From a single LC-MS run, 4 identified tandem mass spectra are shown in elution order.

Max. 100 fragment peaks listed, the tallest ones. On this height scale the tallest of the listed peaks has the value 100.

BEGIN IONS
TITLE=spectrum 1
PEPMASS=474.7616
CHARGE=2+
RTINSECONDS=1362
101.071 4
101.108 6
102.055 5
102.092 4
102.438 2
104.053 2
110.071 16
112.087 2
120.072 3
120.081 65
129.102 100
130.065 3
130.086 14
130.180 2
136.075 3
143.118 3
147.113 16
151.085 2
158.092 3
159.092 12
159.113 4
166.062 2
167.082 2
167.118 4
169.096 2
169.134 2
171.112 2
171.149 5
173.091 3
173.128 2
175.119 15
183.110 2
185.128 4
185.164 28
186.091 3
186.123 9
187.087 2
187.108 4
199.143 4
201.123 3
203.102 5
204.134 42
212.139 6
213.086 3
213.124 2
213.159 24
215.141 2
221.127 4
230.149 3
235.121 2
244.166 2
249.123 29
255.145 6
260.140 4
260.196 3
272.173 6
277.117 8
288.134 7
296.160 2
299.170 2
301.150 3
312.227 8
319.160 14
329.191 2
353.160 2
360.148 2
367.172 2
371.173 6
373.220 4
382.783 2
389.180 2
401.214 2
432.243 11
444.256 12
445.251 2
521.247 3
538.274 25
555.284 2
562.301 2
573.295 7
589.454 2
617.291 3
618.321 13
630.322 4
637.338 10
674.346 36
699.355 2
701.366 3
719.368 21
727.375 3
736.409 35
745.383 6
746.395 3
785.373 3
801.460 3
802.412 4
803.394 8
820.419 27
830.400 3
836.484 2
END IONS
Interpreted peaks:
ion	m/z
y1-H2O	129.102
y2	204.134
y7	820.419
y6	719.368
y1	147.113
y1-NH3	130.086
y3	319.160
y5	618.321
imm W	159.092
y4	432.243
y2-H2O	186.123
y7-NH3	803.394
b2-H2O	212.139
internal-TTW-H2O	371.173
b6	745.383
a1	101.108
b7	802.412
y2-NH3	187.108
y3-H2O	301.150
b7-NH3	785.373
y6-H2O	701.366
b6-H2O	727.375
b2	230.149
internal-TTW	389.180
b2-NH3	213.124
internal-TWL	401.214
Likeliest peptide: KTTWLDGK
Estimated confidence: near certain
Competing matches: -

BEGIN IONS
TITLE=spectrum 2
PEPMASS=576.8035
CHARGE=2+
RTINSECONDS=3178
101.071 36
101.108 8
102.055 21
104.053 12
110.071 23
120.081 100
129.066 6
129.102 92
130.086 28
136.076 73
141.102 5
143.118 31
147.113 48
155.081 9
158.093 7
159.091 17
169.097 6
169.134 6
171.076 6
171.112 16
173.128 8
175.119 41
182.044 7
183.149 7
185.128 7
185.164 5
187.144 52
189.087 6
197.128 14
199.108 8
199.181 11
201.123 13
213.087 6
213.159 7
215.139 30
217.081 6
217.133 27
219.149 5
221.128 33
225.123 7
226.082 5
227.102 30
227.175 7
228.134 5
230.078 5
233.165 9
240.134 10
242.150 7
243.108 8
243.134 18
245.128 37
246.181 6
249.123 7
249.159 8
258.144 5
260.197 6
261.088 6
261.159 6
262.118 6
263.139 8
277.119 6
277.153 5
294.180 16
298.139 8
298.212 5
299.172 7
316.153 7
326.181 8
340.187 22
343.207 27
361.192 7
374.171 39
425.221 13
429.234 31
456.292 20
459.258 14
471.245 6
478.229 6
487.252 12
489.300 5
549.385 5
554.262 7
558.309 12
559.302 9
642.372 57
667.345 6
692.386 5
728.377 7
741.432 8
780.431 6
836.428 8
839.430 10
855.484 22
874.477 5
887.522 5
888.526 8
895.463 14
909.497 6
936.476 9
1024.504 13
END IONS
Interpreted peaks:
ion	m/z
imm F	120.081
y1-H2O	129.102
y1	147.113
y1-NH3	130.086
imm E	102.055
y2	294.180
y7	895.463
y8	1024.504
y3	425.221
imm M	104.053
b2-H2O	240.134
a1	101.108
b6	728.377
y4	554.262
y6	780.431
y5	667.345
y2-NH3	277.153
b2	258.144
Likeliest peptide: KEDLLEMFK
Estimated confidence: near certain
Competing matches: -

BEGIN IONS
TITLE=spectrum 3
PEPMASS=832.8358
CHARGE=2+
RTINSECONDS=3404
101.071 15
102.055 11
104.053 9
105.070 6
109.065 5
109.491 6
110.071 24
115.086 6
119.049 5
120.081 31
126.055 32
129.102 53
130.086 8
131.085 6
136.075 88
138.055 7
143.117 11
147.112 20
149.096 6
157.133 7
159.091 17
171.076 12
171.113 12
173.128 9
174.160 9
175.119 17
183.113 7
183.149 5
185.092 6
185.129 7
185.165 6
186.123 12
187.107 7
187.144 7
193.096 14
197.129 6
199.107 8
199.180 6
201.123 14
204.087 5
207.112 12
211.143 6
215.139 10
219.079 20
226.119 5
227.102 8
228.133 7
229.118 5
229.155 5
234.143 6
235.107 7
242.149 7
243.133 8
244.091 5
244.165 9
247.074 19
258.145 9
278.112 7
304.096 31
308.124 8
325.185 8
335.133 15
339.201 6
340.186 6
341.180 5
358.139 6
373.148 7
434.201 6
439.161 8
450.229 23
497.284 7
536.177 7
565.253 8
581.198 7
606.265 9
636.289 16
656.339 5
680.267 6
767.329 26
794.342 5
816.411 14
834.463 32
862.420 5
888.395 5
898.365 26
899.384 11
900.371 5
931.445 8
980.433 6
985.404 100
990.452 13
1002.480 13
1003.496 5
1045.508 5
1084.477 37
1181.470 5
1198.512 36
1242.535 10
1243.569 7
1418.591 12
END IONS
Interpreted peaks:
ion	m/z
y9	985.404
imm Y	136.075
y10	1084.477
y11	1198.512
b3	304.096
y7	767.329
y8	898.365
y4	450.229
a2	219.079
b2	247.074
y1	175.119
y6	636.289
internal-GYN	335.133
y13	1418.591
imm M	104.053
y5	565.253
b5	581.198
b6	680.267
internal-GYNV	434.201
y11-NH3	1181.470
Likeliest peptide: DMGYNVSMMADSTSR
Estimated confidence: very likely
Competing matches: -

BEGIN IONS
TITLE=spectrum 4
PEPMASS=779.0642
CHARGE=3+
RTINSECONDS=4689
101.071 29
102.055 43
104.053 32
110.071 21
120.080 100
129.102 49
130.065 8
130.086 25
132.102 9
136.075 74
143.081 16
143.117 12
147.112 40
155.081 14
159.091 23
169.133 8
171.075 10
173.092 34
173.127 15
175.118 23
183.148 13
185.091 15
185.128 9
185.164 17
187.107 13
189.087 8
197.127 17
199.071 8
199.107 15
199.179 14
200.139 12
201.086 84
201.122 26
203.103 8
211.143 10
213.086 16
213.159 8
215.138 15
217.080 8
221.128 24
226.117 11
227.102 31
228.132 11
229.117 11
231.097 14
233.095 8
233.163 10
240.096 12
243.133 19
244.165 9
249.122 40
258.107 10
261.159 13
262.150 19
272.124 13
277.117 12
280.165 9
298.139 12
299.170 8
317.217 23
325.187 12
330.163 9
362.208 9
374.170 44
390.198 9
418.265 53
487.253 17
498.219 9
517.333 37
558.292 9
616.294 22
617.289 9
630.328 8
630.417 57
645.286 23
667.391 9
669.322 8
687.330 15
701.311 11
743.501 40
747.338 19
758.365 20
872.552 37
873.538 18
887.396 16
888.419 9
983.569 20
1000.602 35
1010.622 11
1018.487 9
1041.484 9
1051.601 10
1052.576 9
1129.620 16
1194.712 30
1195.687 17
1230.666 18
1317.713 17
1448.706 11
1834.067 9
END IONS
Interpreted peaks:
ion	m/z
imm F	120.080
b2	201.086
y6	630.417
y4	418.265
y1-H2O	129.102
internal-PEF	374.170
imm E	102.055
y1	147.112
y7	743.501
y5	517.333
y8	872.552
y9	1000.602
a2	173.092
imm M	104.053
imm Q	101.071
y4-NH3++	201.122
y1-NH3	130.086
y3	317.217
b6	645.286
y9-NH3	983.569
b3	272.124
internal-EAP	298.139
b5	498.219
a6	617.289
Likeliest peptide: AEAPEFVEM[+15.9949]SVEQEILVTGIK
Estimated confidence: near certain
Competing matches: -

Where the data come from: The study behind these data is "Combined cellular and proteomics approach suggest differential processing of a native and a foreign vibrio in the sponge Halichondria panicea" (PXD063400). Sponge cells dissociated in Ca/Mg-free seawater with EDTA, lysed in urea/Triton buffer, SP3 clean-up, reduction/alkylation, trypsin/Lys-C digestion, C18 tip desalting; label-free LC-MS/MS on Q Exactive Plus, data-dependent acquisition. Recorded for this sample: organism: Halichondria panicea; material: dissociated sponge cells. Cleaved with trypsin. The instrument was Q Exactive Plus, and the fragmentation method was HCD.